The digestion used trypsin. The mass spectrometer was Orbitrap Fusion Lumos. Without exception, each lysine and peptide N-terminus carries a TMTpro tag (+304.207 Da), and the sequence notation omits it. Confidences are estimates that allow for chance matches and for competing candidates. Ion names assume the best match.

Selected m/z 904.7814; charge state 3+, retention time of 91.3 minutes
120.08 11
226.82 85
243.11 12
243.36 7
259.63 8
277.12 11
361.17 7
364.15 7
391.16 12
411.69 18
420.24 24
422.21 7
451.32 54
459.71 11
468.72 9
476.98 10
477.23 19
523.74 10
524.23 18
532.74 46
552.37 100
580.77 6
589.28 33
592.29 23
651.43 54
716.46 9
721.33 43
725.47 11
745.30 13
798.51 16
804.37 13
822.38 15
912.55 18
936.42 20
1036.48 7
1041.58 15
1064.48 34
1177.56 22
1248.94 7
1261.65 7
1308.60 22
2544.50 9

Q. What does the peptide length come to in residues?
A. Its length is 18 residues.

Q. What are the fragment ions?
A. 451.32 y1 +K, 552.37 y2 +T, 651.43 y3 +V, 798.51 y4 +F, 912.55 y5 +N, 1041.58 y6 +E, 420.24 b1 +N[+0.9840], 592.29 b3 +GD, 721.33 b4 +E, 822.38 b5 +T, 936.42 b6 +N, 1064.48 b7 +Q, 1177.56 b8 +L, 1308.60 b9 +M, 804.37 b5-18, 1036.48 a7, 243.11 internal NQ, 277.12 internal EF, 364.15 internal SEF, 391.16 internal FEN, 120.08 Imm-F

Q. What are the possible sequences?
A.
1. N[+0.9840]GDETNQLMSEFENFVTK (0.99)